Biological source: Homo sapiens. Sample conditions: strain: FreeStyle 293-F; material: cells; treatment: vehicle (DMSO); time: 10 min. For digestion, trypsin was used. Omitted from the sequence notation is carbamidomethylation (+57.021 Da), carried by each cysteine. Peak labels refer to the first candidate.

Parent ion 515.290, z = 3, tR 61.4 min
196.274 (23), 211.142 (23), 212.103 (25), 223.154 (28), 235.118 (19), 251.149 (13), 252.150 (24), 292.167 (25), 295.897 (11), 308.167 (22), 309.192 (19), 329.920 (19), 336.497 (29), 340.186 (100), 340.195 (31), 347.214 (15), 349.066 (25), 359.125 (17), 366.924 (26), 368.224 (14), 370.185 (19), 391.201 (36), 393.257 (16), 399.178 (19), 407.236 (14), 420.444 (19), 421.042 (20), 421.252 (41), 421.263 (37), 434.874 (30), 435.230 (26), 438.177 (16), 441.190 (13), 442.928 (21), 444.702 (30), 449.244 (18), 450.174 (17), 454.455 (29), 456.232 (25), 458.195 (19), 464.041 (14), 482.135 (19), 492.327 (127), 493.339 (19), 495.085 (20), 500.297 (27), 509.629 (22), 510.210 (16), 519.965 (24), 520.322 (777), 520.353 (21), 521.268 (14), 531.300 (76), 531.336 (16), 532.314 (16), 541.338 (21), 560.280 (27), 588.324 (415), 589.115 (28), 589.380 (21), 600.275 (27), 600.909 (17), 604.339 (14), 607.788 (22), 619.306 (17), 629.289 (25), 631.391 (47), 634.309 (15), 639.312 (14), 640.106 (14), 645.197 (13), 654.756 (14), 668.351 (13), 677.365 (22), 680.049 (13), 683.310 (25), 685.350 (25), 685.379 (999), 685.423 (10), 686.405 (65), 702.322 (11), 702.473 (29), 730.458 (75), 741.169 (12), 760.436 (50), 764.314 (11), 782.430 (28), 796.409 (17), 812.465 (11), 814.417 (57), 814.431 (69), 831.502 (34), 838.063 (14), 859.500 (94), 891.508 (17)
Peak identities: y4 531.30 | y5 588.32 | y6 685.38 | y7 814.42 | b2 251.15 | b3 308.17 | b4 421.25 | b5 520.32 | b6 2+ 309.19 | b7 730.46 | b8 859.50 | y6-NH3 668.35 | y7-H2O 796.41 | a2 223.15 | a4 393.26 | a5 492.33 | a8 831.50 | int. PL 211.14 | int. PGG 212.10 | int. PLE 340.19
Hits:
- HLGLVPLEPGGWLR (firm)
Elemental formula: C73H114N20O17
Calculated mass: 1542.8671 Da
Share of listed intensity explained: 64%
Backbone bonds with an ion: 9 of 13
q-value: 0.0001
From protein: Insulin receptor substrate 4 (IRS4, O14654)
Position in protein: 360-373
Protein's organism: Homo sapiens
Order not shown by the fragments: H1-L2, G11-R14